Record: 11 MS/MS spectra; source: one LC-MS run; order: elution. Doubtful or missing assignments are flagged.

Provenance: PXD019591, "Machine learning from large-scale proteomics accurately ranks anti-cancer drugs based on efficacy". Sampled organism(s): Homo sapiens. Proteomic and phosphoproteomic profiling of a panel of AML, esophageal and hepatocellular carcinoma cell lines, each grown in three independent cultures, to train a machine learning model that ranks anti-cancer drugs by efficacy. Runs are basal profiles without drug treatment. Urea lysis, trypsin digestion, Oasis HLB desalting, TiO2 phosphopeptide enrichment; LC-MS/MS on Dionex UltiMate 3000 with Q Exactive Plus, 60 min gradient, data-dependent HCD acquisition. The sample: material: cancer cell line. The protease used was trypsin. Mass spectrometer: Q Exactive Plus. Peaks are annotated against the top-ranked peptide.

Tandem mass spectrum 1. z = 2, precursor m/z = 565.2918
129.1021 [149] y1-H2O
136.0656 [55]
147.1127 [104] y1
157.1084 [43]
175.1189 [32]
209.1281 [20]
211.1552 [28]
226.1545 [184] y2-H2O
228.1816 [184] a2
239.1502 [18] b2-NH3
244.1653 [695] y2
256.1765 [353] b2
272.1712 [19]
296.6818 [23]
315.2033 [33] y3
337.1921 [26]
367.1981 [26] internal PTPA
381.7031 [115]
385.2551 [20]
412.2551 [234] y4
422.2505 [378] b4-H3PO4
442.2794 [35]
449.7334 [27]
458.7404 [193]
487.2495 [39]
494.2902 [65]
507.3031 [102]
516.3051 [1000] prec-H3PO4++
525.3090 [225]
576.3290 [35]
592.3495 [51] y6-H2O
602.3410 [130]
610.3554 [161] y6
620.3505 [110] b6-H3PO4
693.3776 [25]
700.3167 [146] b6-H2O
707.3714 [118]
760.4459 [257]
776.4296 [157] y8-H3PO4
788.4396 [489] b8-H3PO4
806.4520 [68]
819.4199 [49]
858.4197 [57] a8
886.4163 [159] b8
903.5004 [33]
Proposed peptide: RVPS(+79.97)PTPAPK
Estimated confidence: secure
Not ruled out: none close

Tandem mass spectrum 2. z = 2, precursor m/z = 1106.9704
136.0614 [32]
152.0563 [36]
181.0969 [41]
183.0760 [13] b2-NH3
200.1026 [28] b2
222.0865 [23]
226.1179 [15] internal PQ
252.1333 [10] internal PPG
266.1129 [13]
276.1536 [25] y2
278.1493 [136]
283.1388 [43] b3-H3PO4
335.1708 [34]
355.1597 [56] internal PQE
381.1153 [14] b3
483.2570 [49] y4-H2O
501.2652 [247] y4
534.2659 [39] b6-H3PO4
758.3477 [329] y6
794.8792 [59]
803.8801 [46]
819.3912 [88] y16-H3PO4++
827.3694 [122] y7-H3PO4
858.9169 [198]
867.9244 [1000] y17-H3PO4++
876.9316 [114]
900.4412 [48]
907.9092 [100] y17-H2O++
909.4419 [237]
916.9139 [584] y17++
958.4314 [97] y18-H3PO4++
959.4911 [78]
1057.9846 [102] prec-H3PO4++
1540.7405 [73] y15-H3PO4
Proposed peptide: AQT(+79.97)PPGPSLSGSKS(+79.97)PC(+57.02)PQEK
Estimated confidence: probable
Not ruled out: none close

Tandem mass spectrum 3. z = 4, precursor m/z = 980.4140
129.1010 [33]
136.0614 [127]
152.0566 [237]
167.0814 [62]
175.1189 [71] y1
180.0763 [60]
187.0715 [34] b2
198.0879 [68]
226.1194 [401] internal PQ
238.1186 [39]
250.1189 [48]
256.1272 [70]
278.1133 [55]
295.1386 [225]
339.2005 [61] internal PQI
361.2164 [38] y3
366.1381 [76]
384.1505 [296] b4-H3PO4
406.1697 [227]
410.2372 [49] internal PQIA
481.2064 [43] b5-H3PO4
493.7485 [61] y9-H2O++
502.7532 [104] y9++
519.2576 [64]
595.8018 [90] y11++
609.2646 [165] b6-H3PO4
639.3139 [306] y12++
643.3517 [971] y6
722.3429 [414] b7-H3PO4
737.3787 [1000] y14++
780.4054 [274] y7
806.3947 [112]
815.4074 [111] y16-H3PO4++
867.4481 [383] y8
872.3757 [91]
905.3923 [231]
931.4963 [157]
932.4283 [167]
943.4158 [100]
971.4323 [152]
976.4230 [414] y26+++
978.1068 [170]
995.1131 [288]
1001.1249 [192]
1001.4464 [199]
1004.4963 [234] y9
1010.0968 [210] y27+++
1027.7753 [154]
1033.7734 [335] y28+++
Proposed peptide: ADQS(+79.97)PQIATTLDDC(+57.02)QQSDHSS(+79.97)PVSSVHSHPGQSVR
Estimated confidence: favoured
Not ruled out: ADQS(+79.97)PQIATTLDDC(+57.02)QQSDHS(+79.97)SPVSSVHSHPGQSVR (outside chance)
The site of the modification is ambiguous.

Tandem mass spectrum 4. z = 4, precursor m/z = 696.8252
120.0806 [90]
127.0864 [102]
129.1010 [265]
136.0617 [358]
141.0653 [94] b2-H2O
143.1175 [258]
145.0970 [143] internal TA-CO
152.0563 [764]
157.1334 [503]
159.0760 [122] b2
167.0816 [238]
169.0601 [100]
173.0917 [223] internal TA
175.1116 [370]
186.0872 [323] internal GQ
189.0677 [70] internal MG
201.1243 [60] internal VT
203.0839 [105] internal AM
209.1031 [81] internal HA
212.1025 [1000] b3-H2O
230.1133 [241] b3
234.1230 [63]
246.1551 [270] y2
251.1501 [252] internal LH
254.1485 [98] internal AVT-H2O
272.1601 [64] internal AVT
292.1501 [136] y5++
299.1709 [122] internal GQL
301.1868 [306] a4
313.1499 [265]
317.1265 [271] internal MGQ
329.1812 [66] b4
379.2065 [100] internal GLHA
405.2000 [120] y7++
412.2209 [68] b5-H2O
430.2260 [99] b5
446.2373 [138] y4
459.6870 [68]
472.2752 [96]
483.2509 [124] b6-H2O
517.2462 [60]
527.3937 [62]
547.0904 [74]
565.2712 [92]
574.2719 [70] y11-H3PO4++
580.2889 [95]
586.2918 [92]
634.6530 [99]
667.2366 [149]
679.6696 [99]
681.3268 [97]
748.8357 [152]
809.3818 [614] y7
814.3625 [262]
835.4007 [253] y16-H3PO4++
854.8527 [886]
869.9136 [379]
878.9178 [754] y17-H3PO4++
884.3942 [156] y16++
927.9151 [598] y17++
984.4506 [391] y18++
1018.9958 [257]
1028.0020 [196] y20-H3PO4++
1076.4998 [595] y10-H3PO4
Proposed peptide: ASAVTAMGQLSSQGLHAPTS(+79.97)PEHAEAR
Estimated confidence: favoured
Not ruled out: ASAVTAMGQLSSQGLHAPT(+79.97)SPEHAEAR (outside chance)
The site of the modification is ambiguous.

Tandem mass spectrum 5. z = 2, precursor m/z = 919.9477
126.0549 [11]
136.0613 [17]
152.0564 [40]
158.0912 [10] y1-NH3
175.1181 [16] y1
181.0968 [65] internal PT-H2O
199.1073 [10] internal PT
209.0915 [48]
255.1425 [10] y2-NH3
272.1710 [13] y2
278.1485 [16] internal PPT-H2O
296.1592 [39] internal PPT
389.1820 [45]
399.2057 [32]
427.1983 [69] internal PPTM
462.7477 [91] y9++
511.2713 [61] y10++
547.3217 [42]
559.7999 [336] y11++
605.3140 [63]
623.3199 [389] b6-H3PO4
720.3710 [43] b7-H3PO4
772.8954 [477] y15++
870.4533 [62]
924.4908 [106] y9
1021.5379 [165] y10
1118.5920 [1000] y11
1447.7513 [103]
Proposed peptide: LT(+79.97)PPTMPPPPTTQGAPR
Estimated confidence: probable
Not ruled out: none close

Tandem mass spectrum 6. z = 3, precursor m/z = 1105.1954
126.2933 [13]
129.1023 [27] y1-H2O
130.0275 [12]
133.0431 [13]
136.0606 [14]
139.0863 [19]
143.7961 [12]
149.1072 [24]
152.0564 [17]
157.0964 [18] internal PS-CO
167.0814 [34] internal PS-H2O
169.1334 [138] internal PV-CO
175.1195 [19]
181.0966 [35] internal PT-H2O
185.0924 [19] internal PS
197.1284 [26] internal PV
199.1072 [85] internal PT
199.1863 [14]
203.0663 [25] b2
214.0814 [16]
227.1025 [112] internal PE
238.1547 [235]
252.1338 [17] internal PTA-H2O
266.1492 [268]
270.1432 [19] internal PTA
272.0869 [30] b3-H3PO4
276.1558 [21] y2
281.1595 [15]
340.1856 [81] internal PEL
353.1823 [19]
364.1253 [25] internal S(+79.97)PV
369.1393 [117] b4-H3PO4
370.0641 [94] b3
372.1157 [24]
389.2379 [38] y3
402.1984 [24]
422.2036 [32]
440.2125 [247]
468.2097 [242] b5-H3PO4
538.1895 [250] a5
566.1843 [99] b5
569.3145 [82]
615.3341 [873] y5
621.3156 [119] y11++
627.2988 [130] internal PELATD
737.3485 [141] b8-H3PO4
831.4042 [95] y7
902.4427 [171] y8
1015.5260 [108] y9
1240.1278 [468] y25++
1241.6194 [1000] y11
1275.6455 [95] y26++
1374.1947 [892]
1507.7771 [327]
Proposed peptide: SDS(+79.97)PVPTAPTSGGPKPSTASAVPELATDPELEK
Estimated confidence: probable
Not ruled out: none close

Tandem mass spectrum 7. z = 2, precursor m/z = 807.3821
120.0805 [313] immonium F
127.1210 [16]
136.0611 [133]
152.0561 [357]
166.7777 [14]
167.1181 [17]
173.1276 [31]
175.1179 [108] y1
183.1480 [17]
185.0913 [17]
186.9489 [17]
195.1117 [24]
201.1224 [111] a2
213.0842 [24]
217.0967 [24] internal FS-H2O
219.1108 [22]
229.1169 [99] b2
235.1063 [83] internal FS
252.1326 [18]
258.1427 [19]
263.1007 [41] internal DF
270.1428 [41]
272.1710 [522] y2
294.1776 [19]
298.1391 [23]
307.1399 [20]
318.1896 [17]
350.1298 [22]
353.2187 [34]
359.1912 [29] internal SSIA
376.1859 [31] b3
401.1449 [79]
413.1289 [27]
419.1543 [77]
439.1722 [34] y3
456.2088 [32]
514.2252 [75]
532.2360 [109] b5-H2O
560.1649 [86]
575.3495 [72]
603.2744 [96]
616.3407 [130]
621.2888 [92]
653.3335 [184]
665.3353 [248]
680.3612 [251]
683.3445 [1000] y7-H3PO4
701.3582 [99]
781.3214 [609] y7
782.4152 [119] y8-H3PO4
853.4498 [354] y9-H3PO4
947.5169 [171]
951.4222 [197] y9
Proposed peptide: IDFSSIAVPGTSS(+79.97)PR
Estimated confidence: probable
Not ruled out: none close

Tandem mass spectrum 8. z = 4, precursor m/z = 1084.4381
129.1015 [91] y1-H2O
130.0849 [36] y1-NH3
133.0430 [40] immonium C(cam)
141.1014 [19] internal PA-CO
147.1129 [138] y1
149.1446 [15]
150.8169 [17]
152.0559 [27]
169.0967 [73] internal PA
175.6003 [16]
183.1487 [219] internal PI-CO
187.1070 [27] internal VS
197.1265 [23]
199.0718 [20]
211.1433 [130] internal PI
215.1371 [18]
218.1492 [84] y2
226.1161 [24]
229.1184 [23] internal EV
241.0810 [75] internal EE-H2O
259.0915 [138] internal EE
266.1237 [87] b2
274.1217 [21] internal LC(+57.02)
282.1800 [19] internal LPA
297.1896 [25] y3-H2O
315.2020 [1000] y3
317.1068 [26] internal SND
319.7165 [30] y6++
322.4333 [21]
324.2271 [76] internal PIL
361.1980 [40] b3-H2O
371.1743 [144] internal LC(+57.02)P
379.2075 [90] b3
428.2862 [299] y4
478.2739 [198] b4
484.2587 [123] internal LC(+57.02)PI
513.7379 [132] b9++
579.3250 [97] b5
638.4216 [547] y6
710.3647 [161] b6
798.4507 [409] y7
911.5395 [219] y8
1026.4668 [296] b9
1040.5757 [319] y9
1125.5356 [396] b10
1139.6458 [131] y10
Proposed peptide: HQIVTMSNDVSEEES(+79.97)EEEEEDS(+79.97)DEEEVELC(+57.02)PILPAK
Estimated confidence: uncertain
Not ruled out: HQIVTMSNDVS(+79.97)EEES(+79.97)EEEEEDSDEEEVELC(+57.02)PILPAK (outside chance); HQIVTMSNDVS(+79.97)EEESEEEEEDS(+79.97)DEEEVELC(+57.02)PILPAK (outside chance)
The site of the modification is ambiguous.

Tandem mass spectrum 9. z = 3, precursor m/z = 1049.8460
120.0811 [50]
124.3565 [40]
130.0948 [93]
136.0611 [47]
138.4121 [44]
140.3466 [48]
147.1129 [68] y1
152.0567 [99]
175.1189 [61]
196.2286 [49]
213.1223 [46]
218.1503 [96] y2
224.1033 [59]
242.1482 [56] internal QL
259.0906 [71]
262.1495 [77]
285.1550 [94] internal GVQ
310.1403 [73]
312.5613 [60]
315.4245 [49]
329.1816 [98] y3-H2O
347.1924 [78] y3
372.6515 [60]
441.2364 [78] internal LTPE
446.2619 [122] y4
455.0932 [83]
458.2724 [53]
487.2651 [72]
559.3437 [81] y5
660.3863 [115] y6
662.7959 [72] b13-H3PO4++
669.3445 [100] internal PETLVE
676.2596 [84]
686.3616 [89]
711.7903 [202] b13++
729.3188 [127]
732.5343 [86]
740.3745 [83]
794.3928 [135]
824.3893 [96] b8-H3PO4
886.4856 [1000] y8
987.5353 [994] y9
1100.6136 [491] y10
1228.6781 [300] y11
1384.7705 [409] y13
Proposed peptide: VDS(+79.97)PGRTEPC(+57.02)TAALDLGVQLTPETLVEAK
Estimated confidence: favoured
Not ruled out: VDSPGRT(+79.97)EPC(+57.02)TAALDLGVQLTPETLVEAK (outside chance)
The site of the modification is ambiguous.

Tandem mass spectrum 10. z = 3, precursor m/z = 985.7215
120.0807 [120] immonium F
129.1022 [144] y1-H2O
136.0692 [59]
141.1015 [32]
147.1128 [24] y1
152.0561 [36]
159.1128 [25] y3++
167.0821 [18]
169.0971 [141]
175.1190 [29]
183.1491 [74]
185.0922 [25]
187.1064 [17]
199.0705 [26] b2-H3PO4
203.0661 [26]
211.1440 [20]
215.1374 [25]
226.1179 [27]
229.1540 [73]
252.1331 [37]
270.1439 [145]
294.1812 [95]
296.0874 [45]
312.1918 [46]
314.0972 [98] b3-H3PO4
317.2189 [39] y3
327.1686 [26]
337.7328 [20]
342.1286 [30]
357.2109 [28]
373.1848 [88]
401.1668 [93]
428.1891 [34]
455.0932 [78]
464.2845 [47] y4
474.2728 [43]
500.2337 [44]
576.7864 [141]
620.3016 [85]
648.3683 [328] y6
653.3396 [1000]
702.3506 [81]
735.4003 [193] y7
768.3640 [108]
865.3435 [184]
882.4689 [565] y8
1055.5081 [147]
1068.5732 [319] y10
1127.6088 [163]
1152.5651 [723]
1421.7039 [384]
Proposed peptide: S(+79.97)EDDSAKFDSNEEDS(+79.97)ASVFSPSFGLK
Estimated confidence: uncertain
Not ruled out: S(+79.97)EDDSAKFDS(+79.97)NEEDSASVFSPSFGLK (outside chance); S(+79.97)EDDS(+79.97)AKFDSNEEDSASVFSPSFGLK (outside chance); SEDDS(+79.97)AKFDSNEEDS(+79.97)ASVFSPSFGLK (outside chance)
The site of the modification is ambiguous.

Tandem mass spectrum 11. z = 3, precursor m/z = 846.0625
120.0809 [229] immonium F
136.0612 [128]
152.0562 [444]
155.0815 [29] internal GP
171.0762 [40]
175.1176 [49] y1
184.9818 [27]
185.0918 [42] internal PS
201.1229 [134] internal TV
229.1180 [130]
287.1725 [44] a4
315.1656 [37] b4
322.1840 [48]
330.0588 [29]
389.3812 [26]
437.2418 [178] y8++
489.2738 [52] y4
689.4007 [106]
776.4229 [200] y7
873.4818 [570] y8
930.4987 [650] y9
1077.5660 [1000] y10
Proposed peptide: GSGLGS(+79.97)PTSSFNSTVFGPSSLNSLR
Estimated confidence: uncertain
Not ruled out: GSGLGSPTSSFNS(+79.97)TVFGPSSLNSLR (outside chance); GSGLGSPTSS(+79.97)FNSTVFGPSSLNSLR (outside chance); GSGLGSPTS(+79.97)SFNSTVFGPSSLNSLR (outside chance)
The site of the modification is ambiguous.